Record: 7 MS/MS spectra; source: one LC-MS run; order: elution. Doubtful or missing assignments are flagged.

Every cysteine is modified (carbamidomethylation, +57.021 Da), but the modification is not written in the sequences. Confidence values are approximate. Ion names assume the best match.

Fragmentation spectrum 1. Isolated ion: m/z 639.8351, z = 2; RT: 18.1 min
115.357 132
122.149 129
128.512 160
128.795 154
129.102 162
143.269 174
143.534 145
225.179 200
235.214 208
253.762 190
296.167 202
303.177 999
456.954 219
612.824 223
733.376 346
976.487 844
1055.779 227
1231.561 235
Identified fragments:
  303.177 y2
  733.376 b7
  976.487 b9
Top candidate: RHIGPGDKDQR
Reliability: possible
Could also be: none

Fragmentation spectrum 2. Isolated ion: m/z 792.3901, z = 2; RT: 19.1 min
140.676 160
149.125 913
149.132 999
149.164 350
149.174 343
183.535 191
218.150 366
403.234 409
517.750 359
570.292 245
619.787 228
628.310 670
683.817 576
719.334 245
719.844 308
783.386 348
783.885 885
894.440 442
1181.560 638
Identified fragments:
  218.150 y2
  403.234 y4
  517.750 b10-H2O²⁺
  619.787 b12²⁺
  683.817 b13²⁺
  719.334 b14²⁺
  783.386 precursor-H2O²⁺
  783.885 precursor-NH3²⁺
  894.440 b8
  1181.560 b11
Top candidate: RPLSSSHEASEGQAK
Reliability: probable
Could also be: none

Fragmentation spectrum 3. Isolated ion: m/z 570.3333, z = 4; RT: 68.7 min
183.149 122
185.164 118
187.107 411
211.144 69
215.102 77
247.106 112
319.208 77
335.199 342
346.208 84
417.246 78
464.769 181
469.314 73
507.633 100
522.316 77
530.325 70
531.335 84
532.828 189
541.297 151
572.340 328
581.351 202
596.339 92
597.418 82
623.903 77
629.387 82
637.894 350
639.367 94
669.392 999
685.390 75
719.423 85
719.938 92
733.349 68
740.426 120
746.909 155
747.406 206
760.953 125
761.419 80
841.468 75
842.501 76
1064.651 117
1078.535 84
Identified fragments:
  183.149 int. LP-CO
  211.144 int. LP
  335.199 y6²⁺
  469.314 b4
  532.828 b9²⁺
  572.340 y5
  581.351 b10²⁺
  597.418 b5
  629.387 b11-NH3²⁺
  637.894 b11²⁺
  669.392 y6
  719.423 b12²⁺
  740.426 y7
  760.953 b13-H2O²⁺
  841.468 y8
  1064.651 b9
Top candidate: KQLVKPEQLPIYTAPPLQSK
Reliability: probable
Could also be: none

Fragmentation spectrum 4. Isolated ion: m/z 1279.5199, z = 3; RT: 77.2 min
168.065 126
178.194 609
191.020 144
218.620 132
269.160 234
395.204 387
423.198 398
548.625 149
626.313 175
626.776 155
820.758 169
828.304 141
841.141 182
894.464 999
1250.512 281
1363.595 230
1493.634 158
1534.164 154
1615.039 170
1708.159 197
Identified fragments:
  269.160 y2
  395.204 a4
  423.198 b4
  626.313 int. PGKDLD
  894.464 y8
  1250.512 b11
  1363.595 b12
Top candidate: DLGHPVEEEDELESGDQEDEDDESEDPGKDLDHI
Reliability: possible
Could also be: none

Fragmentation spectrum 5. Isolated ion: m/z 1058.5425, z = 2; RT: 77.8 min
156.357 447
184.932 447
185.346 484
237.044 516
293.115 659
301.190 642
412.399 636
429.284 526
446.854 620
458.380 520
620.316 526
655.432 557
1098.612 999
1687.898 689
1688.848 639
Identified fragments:
  301.190 y3
  429.284 y4
  1098.612 y10
  1687.898 y15
Top candidate: EIADPTYEVGIEELQKPGK
Reliability: possible
Could also be: none

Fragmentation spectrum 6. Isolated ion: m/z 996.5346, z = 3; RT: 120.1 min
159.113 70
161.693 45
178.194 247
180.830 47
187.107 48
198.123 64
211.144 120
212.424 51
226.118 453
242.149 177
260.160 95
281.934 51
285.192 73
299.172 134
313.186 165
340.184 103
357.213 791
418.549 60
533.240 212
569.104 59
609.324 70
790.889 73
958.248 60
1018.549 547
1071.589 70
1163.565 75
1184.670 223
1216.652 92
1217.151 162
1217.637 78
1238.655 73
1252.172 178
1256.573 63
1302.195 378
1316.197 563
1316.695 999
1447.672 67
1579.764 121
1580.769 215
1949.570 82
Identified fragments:
  159.113 a2
  187.107 b2
  242.149 y2-H2O
  260.160 y2
  340.184 y3-NH3
  357.213 y3
  1018.549 b19²⁺
  1071.589 b10
  1184.670 b11
  1216.652 b23²⁺
  1217.151 b23²⁺ M+1
  1252.172 b24²⁺
  1316.197 b25²⁺
  1316.695 b25²⁺ M+1
Top candidate: SVVGISRPFQIPPGSLREDPLGEAQPQI
Reliability: probable
Could also be: none

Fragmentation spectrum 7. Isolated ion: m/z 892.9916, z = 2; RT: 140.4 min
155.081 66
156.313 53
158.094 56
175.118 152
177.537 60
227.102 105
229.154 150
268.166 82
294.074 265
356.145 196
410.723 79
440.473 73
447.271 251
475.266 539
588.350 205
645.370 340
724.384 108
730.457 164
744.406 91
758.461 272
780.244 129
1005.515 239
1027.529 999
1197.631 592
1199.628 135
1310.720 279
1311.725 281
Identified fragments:
  158.094 y1-NH3
  175.118 y1
  268.166 int. GLP
  447.271 a4
  475.266 b4
  588.350 b5
  645.370 b6
  724.384 y13²⁺
  730.457 a7
  744.406 y7
  758.461 b7
  1027.529 y9
  1197.631 y11
  1310.720 y12
  1311.725 b12
Top candidate: [Gln->pyro-Glu]-QILHLGLPWGNVAVER
Reliability: confident
Could also be: none

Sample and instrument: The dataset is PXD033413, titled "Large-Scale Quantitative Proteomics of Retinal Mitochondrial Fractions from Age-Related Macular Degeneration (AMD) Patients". The analysed material came from Homo sapiens. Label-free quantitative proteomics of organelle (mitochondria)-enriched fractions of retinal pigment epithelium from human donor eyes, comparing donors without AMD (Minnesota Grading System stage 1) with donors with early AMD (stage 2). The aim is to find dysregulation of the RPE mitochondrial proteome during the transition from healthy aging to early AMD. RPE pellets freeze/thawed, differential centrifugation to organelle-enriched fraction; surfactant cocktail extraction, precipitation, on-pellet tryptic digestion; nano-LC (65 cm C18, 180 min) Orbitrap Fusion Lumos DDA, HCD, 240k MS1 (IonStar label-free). Sample details: material: retinal pigment epithelium, organelle-enriched fraction; clinical group: no AMD (Minnesota Grading System stage 1). Cleaved with trypsin. Data acquired on Orbitrap Fusion Lumos.